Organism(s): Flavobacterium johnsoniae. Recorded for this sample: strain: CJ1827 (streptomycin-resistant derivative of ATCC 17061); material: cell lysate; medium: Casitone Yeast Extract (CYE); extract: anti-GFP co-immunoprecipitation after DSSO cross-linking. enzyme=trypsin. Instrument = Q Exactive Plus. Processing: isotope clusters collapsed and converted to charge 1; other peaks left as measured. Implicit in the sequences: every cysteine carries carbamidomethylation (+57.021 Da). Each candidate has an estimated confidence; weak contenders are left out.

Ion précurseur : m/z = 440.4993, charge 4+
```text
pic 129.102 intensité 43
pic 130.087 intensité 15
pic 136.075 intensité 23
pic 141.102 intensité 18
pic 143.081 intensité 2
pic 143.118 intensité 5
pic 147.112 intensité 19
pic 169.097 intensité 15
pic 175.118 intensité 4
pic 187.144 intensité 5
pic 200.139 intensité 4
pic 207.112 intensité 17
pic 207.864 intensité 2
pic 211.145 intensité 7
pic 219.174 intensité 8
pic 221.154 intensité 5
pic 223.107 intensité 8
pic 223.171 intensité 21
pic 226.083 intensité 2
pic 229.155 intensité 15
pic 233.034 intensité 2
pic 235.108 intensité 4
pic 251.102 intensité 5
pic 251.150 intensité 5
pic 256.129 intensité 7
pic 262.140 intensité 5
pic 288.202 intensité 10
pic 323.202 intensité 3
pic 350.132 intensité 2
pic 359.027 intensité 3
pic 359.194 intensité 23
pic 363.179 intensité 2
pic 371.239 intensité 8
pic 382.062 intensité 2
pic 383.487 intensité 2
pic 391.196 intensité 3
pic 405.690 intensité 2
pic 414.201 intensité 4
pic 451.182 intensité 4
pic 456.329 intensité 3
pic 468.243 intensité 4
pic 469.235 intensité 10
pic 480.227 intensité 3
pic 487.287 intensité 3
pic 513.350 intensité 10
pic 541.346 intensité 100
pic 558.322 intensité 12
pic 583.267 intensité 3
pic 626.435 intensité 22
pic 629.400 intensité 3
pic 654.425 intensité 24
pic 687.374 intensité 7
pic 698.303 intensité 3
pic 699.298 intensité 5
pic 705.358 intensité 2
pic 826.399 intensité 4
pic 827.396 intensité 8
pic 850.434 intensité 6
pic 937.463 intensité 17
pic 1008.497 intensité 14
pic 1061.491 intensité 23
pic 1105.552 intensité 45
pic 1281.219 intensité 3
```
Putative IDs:
#1 RITIGLPASYEAKPDK - 99%
Modified residues: none; Elemental formula: C79H131N21O24; Calculated mass: 1757.9676 Da; Precursor error: +0.3 ppm; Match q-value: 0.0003; Protein: Alpha/beta hydrolase (SAMN05444388_10819, A0A1M5R5F9); Measured neutral mass: 1757.968 Da
Peak annotations: y1 (147.112), y2 (262.140), y3 (359.194), y4 (487.287), y5 (558.322), y6 (687.374), y7 (850.434), y8 (937.463), y8²⁺ (469.235), y9 (1008.497), y10 (1105.552), b3 (371.239), b5 (541.346), b6 (654.425), y1-H2O (129.102), y1-NH3 (130.087), a5 (513.350), a6 (626.435), int(PA-CO) (141.102), int(PA) (169.097), int(AK) (200.139), int(LP) (211.145), int(SY-CO) (223.107), int(SY) (251.102), int(PAS) (256.129), int(ASYE) (451.182), imm. Y (136.075)